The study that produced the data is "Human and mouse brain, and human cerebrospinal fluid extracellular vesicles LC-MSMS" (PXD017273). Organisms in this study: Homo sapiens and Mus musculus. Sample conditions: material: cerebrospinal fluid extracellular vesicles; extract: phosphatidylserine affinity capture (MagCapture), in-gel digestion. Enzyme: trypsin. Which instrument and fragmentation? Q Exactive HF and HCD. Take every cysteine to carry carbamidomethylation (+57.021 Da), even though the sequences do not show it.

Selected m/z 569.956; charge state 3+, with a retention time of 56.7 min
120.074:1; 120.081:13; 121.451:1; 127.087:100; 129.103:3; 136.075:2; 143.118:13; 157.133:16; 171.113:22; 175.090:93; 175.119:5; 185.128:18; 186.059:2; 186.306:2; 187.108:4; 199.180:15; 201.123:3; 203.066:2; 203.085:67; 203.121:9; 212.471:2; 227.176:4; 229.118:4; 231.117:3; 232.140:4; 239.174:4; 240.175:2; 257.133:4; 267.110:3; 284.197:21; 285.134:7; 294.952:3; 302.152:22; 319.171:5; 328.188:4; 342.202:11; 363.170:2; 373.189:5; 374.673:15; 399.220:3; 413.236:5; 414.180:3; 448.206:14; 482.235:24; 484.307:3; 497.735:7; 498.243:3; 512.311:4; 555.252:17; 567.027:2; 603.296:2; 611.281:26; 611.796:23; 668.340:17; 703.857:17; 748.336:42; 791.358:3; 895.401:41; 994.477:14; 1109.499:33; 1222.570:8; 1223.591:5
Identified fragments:
* 175.119 = y1 +R
* 232.140 = y2 +G
* 319.171 = y3 +S
* 482.235 = y4 +Y
* 611.281 = y5 +Q(+0.98)
* 748.336 = y6 +H
* 374.673 = y6++
* 895.401 = y7 +F
* 448.206 = y7++
* 994.477 = y8 +V
* 497.735 = y8++
* 1109.499 = y9 +D
* 555.252 = y9++
* 1222.570 = y10 +I
* 611.796 = y10++
* 668.340 = y11++ +L
* 703.857 = y12++ +A
* 203.085 = b2 +AM
* 302.152 = b3 +V
* 373.189 = b4 +A
* 175.090 = a2
* 143.118 = int(VA-CO)
* 157.133 = int(AL-CO)
* 171.113 = int(VA)
* 185.128 = int(AL)
* 199.180 = int(LI-CO)
* 201.123 = int(ID-CO)
* 203.121 = int(MV-CO)
* 227.176 = int(LI)
* 229.118 = int(ID)
* 231.117 = int(MV)
* 267.110 = int(HQ(+0.98))
* 284.197 = int(VAL)
* 285.134 = int(FH)
* 328.188 = int(IDV)
* 342.202 = int(LID)
* 413.236 = int(ALID)
* 414.180 = int(FHQ(+0.98))
* 120.081 = immonium F
* 136.075 = immonium Y
Candidates:
* AMVALIDVFHQ(+0.98)YSGR (confidence 0.99)
Molecular formula: C77H118N20O22S
Calculated mass: 1706.8450 Da
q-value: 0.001
Measured neutral mass: 1706.846 Da
Stretches of unproven order: A1-M2